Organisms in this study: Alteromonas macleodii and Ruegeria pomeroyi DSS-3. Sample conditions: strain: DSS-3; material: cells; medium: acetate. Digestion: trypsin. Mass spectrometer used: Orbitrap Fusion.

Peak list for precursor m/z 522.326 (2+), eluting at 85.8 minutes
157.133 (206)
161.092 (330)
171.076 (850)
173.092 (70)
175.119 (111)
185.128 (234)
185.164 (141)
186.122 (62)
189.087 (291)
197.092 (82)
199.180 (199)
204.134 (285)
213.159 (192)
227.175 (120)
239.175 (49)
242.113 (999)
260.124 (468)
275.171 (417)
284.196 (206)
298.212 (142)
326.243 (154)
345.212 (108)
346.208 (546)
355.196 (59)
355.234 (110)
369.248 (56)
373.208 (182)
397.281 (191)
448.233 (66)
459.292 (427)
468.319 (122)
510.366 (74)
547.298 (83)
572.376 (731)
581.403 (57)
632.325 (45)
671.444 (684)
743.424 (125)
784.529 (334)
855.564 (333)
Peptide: STALVILAAGK (99%)
Calculated monoisotopic mass: 1042.6386 Da
Intensity explained: 91%
Backbone bonds with an ion: 8 of 10
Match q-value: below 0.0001
From protein: Bifunctional protein GlmU (glmU, Q5LPQ1)
Measured neutral mass: 1042.637 Da
Peaks accounted for:
242.113 → b(3)-H2O
171.076 → b(2)-H2O
572.376 → y(6)
671.444 → y(7)
346.208 → y(4)
260.124 → b(3)
459.292 → y(5)
275.171 → y(3)
784.529 → y(8)
855.564 → y(9)
161.092 → a(2)
189.087 → b(2)
204.134 → y(2)
185.128 → int AL
284.196 → int ALV
157.133 → int AL-CO
199.180 → int IL-CO
213.159 → int LV
397.281 → int ALVI
373.208 → b(4)
326.243 → int LVI
298.212 → int ILA
185.164 → int LV-CO
227.175 → int IL
345.212 → a(4)
173.092 → int TA
186.122 → y(2)-H2O
355.196 → b(4)-H2O
369.248 → int ILAA